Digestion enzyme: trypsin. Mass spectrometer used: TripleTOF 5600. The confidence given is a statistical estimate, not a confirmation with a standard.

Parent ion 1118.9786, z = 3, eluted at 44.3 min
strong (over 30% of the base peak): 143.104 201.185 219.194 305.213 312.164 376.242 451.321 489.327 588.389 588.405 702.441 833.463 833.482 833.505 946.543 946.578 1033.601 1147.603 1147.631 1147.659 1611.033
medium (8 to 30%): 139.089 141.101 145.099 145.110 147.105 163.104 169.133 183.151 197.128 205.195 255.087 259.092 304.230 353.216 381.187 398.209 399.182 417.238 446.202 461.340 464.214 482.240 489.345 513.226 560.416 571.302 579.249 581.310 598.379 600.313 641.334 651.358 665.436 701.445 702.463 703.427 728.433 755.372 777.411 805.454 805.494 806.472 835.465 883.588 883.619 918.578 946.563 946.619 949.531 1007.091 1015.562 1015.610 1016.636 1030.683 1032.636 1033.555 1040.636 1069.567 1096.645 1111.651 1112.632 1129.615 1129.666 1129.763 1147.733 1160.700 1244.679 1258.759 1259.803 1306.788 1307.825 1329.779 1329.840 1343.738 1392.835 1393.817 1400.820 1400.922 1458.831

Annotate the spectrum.
451.321 = y1; 883.619 = y2; 1030.683 = y3; 1129.763 = y4; 1258.759 = y5; 1329.840 = y6; 665.436 = y6++; 1400.922 = y7; 1611.033 = y9; 376.242 = b1; 489.327 = b2; 588.405 = b3; 702.441 = b4; 833.482 = b5; 946.563 = b6; 1033.601 = b7; 1147.631 = b8; 1244.679 = b9; 1343.738 = b10; 1015.610 = b7-H2O; 1129.615 = b8-H2O; 461.340 = a2; 560.416 = a3; 805.494 = a5; 918.578 = a6; 353.216 = int. PIAA; 398.209 = int. SNPV; 446.202 = int. NMIS; 305.213 = cleaved tag

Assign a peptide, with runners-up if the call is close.
(itraq8)-ALVNMISNPVNSTVPIAAEVFK(itraq8)K(itraq8)
Confidence: almost certain, 99%

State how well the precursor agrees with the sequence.
The mass error is -11.1 ppm, as the calculated m/z is 1118.9910.

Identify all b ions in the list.
b1, b2, b3, b4, b5, b6, b7, b8, b9 and b10.

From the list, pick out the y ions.
y1, y2, y3, y4, y5, y6, y7 and y9.

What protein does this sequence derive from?
Malate dehydrogenase (Ahy_B03g066347, A0A445A3S6), residues 144 to 166 (other genes whose proteins hold it: 1).